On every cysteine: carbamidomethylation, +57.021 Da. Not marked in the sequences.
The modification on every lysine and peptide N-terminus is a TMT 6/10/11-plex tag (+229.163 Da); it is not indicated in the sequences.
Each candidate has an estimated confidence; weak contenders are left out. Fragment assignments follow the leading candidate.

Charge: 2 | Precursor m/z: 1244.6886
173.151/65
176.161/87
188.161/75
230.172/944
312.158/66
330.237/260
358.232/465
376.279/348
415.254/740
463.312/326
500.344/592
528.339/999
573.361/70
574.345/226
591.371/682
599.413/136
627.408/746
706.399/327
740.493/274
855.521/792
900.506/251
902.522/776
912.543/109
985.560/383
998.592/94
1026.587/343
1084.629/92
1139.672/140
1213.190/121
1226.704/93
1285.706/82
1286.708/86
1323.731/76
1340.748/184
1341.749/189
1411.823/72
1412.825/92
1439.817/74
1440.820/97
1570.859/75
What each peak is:
ion	m/z
y1	376.279
y2	463.312
y3	591.371
y4	706.399
y6	902.522
b1	358.232
b2	415.254
b3	528.339
b4	627.408
b5	740.493
b6	855.521
b7	912.543
b8	1026.587
b9	1139.672
b10	1226.704
b11	1340.748
b12	1439.817
y3-H2O	573.361
y3-NH3	574.345
y7-CH4SO	985.560
y8-CH4SO	1084.629
y10-CH4SO	1285.706
b11-NH3	1323.731
a1	330.237
a3	500.344
a4	599.413
a8	998.592
a12	1411.823
int(PVD)	312.158
cleaved tag	230.172
y10-CH4SO M+1	1286.708
b11 M+1	1341.749
a12 M+1	1412.825
b12 M+1	1440.820
Peptide: QGIVLDGNLSNVM(+15.99)PVDQSK (confidence 99%)
Modifications: oxidation on M13 | Theoretical neutral mass: 2487.3409 Da | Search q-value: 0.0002 | Protein: Hydrogen:quinone oxidoreductase (Dhaf_2742, B8FWF6) | Protein positions: 279-297 | Observed mass: 2487.363 Da

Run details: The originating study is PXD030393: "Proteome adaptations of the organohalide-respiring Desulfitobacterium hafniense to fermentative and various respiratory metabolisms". The sample analysed here came from Desulfitobacterium hafniense DCB-2. The sample: strain: DCB-2; material: cells; extract: OFF-Gel peptide fraction; fraction: 01. Protein cleavage by trypsin. Fragmentation: HCD; instrument: Orbitrap Fusion Lumos.